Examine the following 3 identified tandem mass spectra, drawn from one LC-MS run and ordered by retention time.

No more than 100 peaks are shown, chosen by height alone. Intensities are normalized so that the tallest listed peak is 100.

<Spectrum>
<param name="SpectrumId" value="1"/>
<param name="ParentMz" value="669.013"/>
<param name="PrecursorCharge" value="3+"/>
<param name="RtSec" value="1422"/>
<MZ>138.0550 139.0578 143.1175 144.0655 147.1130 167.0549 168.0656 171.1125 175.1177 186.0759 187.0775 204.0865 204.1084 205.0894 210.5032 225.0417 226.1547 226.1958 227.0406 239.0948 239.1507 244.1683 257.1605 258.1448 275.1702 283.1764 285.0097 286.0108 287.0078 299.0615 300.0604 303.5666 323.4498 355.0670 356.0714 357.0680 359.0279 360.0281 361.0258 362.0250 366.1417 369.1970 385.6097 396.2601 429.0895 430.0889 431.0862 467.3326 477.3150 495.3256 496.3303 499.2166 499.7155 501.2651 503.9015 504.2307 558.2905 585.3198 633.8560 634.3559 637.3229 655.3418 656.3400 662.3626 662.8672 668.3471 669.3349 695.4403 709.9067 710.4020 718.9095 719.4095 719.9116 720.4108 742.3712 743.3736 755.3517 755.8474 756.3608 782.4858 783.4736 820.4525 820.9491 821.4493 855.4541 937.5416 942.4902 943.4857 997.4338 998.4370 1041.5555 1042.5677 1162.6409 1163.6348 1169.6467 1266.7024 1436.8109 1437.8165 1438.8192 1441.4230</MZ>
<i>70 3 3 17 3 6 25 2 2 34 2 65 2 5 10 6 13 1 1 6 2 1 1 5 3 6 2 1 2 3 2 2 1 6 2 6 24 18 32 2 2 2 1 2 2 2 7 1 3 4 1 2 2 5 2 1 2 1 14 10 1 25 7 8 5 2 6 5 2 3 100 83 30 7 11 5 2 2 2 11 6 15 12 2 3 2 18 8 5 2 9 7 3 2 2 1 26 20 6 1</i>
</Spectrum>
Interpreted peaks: 147.1130 = y1, 275.1702 = y2, 501.2651 = y4, 558.2905 = y5, 655.3418 = y6, 742.3712 = y7, 855.4541 = y8, 942.4902 = y9, 1041.5555 = y10, 1169.6467 = y11, 585.3198 = y11++, 1266.7024 = y12, 633.8560 = y12++, 662.3626 = y13++, 171.1125 = b2, 396.2601 = b4, 495.3256 = b5, 695.4403 = b7, 782.4858 = b8, 1162.6409 = b12, 257.1605 = y2-H2O, 258.1448 = y2-NH3, 637.3229 = y6-H2O, 477.3150 = b5-H2O, 143.1175 = a2, 467.3326 = a5, 138.0550 = HexNAc fragment oxonium, 144.0655 = HexNAc fragment oxonium, 168.0656 = HexNAc-2H2O oxonium, 186.0759 = HexNAc-H2O oxonium, 204.0865 = HexNAc oxonium, 366.1417 = HexHexNAc oxonium, 718.9095 = Y0++, 820.4525 = Y1++, 1436.8109 = Y0, 226.1547 = internal PK, 283.1764 = internal GPK, 139.0578 = HexNAc fragment oxonium isotope, 187.0775 = HexNAc-H2O oxonium isotope, 205.0894 = HexNAc oxonium isotope, 496.3303 = b5 isotope, 634.3559 = y12++ isotope, 656.3400 = y6 isotope, 662.8672 = y13++ isotope, 719.4095 = Y0++ isotope, 719.9116 = Y0++ 2nd isotope, 720.4108 = Y0++ 3rd isotope, 743.3736 = y7 isotope, 820.9491 = Y1++ isotope, 821.4493 = Y1++ 2nd isotope, 943.4857 = y9 isotope, 1042.5677 = y10 isotope, 1163.6348 = b12 isotope, 1437.8165 = Y0 isotope, 1438.8192 = Y0 2nd isotope
Proposed sequence: IGPKVSLSPGPEQK and O-linked sugar of composition HexNAc2Hex1 (+568.212 Da), position not fixed by the fragments
Chance of being right: 90%

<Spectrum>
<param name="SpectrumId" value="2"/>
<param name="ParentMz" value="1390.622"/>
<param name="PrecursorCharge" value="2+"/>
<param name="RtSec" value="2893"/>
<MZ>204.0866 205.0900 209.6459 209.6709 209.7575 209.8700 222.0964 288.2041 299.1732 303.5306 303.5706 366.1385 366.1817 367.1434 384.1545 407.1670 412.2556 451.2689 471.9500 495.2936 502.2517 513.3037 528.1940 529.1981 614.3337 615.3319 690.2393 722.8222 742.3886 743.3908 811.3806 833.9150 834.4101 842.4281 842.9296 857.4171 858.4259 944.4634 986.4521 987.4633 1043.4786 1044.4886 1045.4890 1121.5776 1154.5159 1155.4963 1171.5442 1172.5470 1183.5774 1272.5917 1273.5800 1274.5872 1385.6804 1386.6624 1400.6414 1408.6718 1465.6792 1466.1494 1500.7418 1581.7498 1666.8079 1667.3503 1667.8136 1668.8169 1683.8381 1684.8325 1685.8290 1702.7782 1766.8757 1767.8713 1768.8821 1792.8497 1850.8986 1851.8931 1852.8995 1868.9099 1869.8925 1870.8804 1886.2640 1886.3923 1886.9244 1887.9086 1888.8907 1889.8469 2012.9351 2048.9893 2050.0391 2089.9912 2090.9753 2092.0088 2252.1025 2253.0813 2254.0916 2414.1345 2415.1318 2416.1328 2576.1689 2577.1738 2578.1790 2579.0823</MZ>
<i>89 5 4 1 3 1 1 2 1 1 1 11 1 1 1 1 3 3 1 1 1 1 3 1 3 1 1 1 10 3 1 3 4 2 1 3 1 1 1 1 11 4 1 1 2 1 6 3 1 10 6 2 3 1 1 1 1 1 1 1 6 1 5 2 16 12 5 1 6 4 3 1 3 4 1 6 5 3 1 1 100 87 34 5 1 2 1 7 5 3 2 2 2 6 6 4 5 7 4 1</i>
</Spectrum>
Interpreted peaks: 288.2041 = y2, 451.2689 = y3, 614.3337 = y4, 742.3886 = y5, 857.4171 = y6, 1043.4786 = y8, 1171.5442 = y9, 1272.5917 = y10, 1385.6804 = y11, 412.2556 = b4, 1154.5159 = y9-NH3, 204.0866 = HexNAc oxonium, 366.1385 = HexHexNAc oxonium, 528.1940 = Hex2HexNAc oxonium, 842.4281 = Y0++, 1683.8381 = Y0, 1886.9244 = Y1, 2089.9912 = Y2, 2414.1345 = Y4, 2576.1689 = Y5, 299.1732 = internal ANL, 205.0900 = HexNAc oxonium isotope, 367.1434 = HexHexNAc oxonium isotope, 529.1981 = Hex2HexNAc oxonium isotope, 615.3319 = y4 isotope, 743.3908 = y5 isotope, 842.9296 = Y0++ isotope, 858.4259 = y6 isotope, 1044.4886 = y8 isotope, 1045.4890 = y8 2nd isotope, 1172.5470 = y9 isotope, 1684.8325 = Y0 isotope, 1685.8290 = Y0 2nd isotope, 2415.1318 = Y4 isotope, 2416.1328 = Y4 2nd isotope, 2577.1738 = Y5 isotope, 2578.1790 = Y5 2nd isotope
Proposed sequence: LAN(+1095.40)LTQGEDQYYLR selected as M+1
Chance of being right: 90%
Mods: an N-glycan of composition HexNAc3Hex3 on N3; Backbone bonds with an ion: 9 of 13; Organism: Homo sapiens

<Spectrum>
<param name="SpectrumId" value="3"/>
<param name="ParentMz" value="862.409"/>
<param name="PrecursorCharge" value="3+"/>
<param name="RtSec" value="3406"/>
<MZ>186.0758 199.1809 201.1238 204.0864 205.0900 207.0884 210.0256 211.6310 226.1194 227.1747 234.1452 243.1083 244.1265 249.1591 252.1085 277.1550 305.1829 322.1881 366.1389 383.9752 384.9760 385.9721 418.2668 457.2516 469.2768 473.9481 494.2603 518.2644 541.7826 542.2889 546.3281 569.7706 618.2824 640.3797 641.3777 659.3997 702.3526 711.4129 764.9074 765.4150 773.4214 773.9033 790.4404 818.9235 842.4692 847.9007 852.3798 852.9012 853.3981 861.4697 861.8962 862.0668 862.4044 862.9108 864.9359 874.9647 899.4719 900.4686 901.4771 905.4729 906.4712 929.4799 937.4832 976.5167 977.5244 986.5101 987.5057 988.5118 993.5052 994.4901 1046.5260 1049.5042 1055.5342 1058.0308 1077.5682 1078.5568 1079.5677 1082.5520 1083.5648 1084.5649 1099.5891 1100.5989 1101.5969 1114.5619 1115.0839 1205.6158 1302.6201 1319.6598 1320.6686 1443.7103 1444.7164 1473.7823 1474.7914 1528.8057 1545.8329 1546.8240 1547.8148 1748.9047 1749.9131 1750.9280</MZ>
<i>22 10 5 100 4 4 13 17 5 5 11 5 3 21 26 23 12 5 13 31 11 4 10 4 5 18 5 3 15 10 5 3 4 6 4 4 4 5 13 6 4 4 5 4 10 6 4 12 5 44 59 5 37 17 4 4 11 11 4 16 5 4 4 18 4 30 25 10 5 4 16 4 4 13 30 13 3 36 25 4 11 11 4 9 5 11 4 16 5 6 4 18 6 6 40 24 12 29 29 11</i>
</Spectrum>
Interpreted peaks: 234.1452 = y2, 305.1829 = y3, 418.2668 = y4, 546.3281 = y5, 659.3997 = y6, 790.4404 = y7, 905.4729 = y8, 976.5167 = y9, 1077.5682 = y10, 1205.6158 = y11, 1319.6598 = y12, 227.1747 = b2, 469.2768 = b4, 201.1238 = y4-NH3++, 773.4214 = y7-NH3, 1302.6201 = y12-NH3, 199.1809 = a2, 186.0758 = HexNAc-H2O oxonium, 204.0864 = HexNAc oxonium, 366.1389 = HexHexNAc oxonium, 874.9647 = Y1++, 1545.8329 = Y0, 1748.9047 = Y1, 243.1083 = internal NQ, 205.0900 = HexNAc oxonium isotope, 906.4712 = y8 isotope, 977.5244 = y9 isotope, 1320.6686 = y12 isotope, 1546.8240 = Y0 isotope, 1547.8148 = Y0 2nd isotope, 1749.9131 = Y1 isotope, 1750.9280 = Y1 2nd isotope
Proposed sequence: ILNQTADMLQLASK plus an N-glycan near 1038 Da; its composition is open, taking the precursor as the M+1 isotope peak
Chance of being right: 90%

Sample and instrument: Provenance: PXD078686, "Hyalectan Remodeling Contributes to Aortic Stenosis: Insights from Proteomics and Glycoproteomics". Organism of origin: Homo sapiens. The sample was digested using trypsin. These are HCD spectra acquired on Q Exactive HF.